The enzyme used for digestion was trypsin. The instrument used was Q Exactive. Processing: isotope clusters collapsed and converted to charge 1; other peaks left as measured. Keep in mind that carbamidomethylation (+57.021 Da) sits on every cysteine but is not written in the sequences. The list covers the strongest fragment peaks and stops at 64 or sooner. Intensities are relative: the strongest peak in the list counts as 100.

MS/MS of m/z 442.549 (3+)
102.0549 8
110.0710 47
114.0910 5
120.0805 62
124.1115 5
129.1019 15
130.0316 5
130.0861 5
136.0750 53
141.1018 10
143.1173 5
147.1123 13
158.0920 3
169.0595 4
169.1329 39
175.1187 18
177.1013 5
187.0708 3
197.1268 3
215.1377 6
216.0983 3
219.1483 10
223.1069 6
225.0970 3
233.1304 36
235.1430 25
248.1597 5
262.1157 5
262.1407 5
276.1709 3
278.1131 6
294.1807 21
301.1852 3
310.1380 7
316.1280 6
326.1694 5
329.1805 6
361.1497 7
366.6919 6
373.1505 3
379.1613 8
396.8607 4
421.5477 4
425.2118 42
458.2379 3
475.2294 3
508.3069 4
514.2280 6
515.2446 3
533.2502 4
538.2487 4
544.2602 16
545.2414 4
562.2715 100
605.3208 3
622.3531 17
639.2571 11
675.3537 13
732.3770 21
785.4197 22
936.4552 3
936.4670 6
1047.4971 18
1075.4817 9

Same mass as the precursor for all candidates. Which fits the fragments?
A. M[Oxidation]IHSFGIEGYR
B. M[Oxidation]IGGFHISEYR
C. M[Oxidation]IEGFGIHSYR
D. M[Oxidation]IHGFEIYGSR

Option C, M[Oxidation]IEGFGIHSYR. Matched b and y ions: 2 for A, 2 for B, 7 for C and 2 for D.

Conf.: 99%
What each peak is:
imm E 102.0549
imm H 110.0710
imm F 120.0805
imm Y 136.0750
y1-NH3 158.0920
internal EG-H2O 169.0595
y1 175.1187
internal EG 187.0708
b2-CH4SO 197.1268
internal HS 225.0970
a2 233.1304
internal GFG 262.1157
b3-CH4SO 326.1694
y5-H2O^2 329.1805
y6^2 366.6919
y3 425.2118
y4-H2O 544.2602
y4-NH3 545.2414
y4 562.2715
y5 675.3537
y6 732.3770
y8 936.4670
y9-H2O 1047.4971